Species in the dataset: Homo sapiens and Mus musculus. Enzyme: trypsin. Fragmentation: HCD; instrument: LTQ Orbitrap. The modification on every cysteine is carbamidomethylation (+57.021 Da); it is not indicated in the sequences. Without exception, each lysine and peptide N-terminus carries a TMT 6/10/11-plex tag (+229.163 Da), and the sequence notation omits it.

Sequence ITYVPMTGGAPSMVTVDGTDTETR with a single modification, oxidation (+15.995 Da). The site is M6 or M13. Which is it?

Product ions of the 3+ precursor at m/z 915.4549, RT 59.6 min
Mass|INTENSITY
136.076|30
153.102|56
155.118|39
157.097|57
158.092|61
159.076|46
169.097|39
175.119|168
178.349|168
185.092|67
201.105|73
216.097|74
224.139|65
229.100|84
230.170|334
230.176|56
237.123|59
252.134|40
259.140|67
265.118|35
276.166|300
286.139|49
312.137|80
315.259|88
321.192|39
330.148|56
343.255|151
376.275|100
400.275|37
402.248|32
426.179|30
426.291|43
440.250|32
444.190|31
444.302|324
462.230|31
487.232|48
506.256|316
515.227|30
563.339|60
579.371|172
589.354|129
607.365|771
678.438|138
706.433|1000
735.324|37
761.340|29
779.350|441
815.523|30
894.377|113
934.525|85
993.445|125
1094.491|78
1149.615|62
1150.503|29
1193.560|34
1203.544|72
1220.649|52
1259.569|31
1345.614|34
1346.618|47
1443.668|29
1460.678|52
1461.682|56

Result: site M13, ITYVPMTGGAPSM(+15.99)VTVDGTDTETR. A modification at M13 accounts for b6 at 934.525, b9 at 1149.615 and b10 at 1220.649, whereas one at M6 does not.

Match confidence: 90%
Peak identities: 136.076 Y immonium, 157.097 int(PS-CO), 158.092 y1-NH3, 159.076 int(TG), 169.097 int(AP), 175.119 y1, 185.092 int(PS), 201.105 int(PM-CO), 216.097 int(TGG), 229.100 int(PM), 230.170 intact tag, 237.123 int(TY-CO), 259.140 y2-NH3, 265.118 int(TY), 276.166 y2, 312.137 int(PMT-H2O), 315.259 a1, 330.148 int(PMT), 343.255 b1, 426.291 b2-H2O, 444.190 int(PMTGG), 444.302 b2, 506.256 y4, 515.227 int(PMTGGA), 579.371 a3, 589.354 b3-H2O, 607.365 b3, 678.438 a4, 706.433 b4, 761.340 y7-H2O, 779.350 y7, 894.377 y8, 934.525 b6, 993.445 y9, 1094.491 y10, 1149.615 b9, 1193.560 y11, 1220.649 b10, 1460.678 y14-CH4SO, 1461.682 y14-CH4SO iso1